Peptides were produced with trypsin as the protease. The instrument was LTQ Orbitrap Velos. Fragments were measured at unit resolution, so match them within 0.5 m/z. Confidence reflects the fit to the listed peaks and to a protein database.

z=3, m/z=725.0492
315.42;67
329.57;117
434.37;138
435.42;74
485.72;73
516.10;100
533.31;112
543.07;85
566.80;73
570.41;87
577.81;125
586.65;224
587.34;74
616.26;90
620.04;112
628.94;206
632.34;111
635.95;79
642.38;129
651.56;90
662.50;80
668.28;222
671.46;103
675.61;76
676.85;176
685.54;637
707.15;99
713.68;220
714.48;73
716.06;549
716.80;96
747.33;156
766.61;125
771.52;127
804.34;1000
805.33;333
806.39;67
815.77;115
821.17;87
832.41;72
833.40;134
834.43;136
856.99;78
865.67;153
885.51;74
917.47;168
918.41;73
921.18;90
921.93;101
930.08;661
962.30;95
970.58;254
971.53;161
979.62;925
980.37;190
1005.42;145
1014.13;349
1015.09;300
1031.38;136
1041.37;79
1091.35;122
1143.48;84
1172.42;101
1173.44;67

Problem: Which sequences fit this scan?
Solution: SQVEVVKGDVTNLGDVESAVK (99%)

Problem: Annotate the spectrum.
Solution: y5 (533.31); y11²⁺ (566.80); y12²⁺ (616.26); b12²⁺ (628.94); y6 (632.34); b6 (642.38); b13²⁺ (685.54); b14²⁺ (713.68); y7 (747.33); y15²⁺ (766.61); b15²⁺ (771.52); y8 (804.34); y8 13C (805.33); y16²⁺ (815.77); b16²⁺ (821.17); y17²⁺ (865.67); b17²⁺ (885.51); y9 (917.47); y9 13C (918.41); y18²⁺ (930.08); y19-H2O²⁺ (970.58); y19²⁺ (979.62); b20²⁺ (1014.13); y10 (1031.38); b10 (1041.37)

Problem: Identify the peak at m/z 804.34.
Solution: At m/z 804.34: y8, corresponding to the last 8 residues (GDVESAVK), charge 1+.